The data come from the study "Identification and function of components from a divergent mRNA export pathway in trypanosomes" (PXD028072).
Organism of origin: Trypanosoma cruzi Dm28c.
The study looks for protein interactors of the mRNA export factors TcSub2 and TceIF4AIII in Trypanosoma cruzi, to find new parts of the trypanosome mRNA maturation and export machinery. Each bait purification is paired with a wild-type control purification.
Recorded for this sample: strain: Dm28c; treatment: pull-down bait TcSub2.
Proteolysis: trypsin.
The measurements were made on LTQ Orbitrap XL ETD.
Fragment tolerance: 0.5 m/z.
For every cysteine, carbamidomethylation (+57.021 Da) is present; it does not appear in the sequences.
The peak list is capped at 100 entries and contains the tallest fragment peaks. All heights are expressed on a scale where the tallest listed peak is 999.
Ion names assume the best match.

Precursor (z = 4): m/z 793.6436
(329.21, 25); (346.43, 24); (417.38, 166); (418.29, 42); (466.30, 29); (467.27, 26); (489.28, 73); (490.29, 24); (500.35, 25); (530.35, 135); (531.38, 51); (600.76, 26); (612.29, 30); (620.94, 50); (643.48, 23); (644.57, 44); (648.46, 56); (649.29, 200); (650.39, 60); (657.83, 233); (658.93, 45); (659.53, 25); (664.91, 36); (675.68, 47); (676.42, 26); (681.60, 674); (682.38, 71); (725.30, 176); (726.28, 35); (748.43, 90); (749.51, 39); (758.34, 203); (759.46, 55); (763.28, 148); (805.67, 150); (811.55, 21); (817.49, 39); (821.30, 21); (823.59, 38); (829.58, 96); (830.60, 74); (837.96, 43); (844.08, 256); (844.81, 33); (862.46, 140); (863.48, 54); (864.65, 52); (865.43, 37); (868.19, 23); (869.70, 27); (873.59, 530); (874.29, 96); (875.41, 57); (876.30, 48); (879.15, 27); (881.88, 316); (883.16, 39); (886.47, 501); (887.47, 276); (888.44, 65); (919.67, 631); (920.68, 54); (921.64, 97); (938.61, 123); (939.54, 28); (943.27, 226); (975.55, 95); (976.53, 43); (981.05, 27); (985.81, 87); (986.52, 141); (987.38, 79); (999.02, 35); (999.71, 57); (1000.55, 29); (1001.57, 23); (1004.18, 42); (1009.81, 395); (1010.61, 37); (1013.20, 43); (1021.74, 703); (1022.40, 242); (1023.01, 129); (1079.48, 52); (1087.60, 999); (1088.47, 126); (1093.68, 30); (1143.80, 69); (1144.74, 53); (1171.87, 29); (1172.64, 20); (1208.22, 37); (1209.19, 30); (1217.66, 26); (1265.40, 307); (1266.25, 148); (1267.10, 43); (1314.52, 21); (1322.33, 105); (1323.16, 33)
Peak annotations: {"1021.74": "b18 2+", "681.60": "b18 3+", "873.59": "b15 2+", "886.47": "y9", "881.88": "b24 3+", "1265.40": "b23 2+", "887.47": "y9 M+1", "844.08": "b23 3+", "657.83": "b17 3+", "758.34": "y7", "725.30": "b19 3+", "417.38": "y4", "805.67": "b22 3+ or y16 2+", "530.35": "y5", "938.61": "y18 2+", "829.58": "y8", "985.81": "b17 2+ or b27 3+", "999.71": "y10", "759.46": "y7 M+1", "531.38": "y5 M+1", "418.29": "y4 M+1", "1000.55": "y10 M+1", "643.48": "y6"}
Top candidate: [Acetyl]-ENGFEHPSEVQHQALPQAMLGADILAQAK - moderate, 65%
Observed mass: 3170.545 Da